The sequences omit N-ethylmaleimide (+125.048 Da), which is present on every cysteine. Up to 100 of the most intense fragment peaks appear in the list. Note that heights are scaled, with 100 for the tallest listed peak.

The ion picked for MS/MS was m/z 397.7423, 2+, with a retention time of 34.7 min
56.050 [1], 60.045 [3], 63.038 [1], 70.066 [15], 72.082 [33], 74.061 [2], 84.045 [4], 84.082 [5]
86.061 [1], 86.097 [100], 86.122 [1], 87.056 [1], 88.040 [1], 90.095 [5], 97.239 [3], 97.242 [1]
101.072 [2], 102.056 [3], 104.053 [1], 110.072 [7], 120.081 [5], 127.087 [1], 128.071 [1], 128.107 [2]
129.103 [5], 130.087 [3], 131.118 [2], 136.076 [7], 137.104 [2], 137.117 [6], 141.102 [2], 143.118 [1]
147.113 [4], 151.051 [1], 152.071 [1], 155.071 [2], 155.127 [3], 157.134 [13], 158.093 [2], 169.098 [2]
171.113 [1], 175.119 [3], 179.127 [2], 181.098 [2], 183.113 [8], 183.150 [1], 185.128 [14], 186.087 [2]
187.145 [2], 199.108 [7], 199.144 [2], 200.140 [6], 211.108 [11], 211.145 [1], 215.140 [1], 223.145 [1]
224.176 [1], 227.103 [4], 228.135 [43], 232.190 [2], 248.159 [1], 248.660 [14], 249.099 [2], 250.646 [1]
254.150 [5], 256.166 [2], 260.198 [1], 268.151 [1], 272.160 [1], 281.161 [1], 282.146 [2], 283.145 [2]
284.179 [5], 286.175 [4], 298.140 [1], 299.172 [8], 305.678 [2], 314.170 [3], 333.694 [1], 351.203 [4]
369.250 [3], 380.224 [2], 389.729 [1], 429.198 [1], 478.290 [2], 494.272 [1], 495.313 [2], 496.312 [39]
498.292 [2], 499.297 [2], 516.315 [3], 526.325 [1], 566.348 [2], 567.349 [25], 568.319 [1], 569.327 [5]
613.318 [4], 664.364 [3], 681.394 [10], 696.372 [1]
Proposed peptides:
- LNAPITR[Label:13C(6)15N(4)] (0.95)
PTMs: a heavy SILAC label on R7; Precursor mass error: +1.9 ppm; Intensity explained: 59%; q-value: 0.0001; Neutral mass: 793.470 Da; Order not shown by the fragments: P4-I5
Annotated peaks: imm(P) at 70.07, imm(T) at 74.06, imm(L/I) at 86.10, imm(N) at 87.06, int AP-CO at 141.10, int NA-CO at 158.09, int AP at 169.10, int PI-CO at 183.15, y1 at 185.13, int NA at 186.09, int IT-CO at 187.15, a2 at 200.14, b2-NH3 at 211.11, int PI at 211.15, int IT at 215.14, b2 at 228.14, y4 2+ at 248.66, b3-H2O at 281.16, b3-NH3 at 282.15, y5 2+ at 284.18, y2 at 286.18, b3 at 299.17, y4 at 496.31, y5 at 567.35, y6-NH3 at 664.36, y6 at 681.39

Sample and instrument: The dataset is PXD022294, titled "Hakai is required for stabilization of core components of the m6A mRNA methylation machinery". The sample originates from Drosophila melanogaster. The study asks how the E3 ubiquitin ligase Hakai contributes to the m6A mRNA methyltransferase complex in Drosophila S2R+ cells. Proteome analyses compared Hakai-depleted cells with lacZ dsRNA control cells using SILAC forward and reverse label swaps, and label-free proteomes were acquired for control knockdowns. Recorded for this sample: strain: S2R+; material: cells; silac mix: Hakai knockdown (heavy) vs lacZ control knockdown (light), forward. Enzymatic digestion was performed using trypsin. Spectra were recorded on Q Exactive Plus using HCD fragmentation.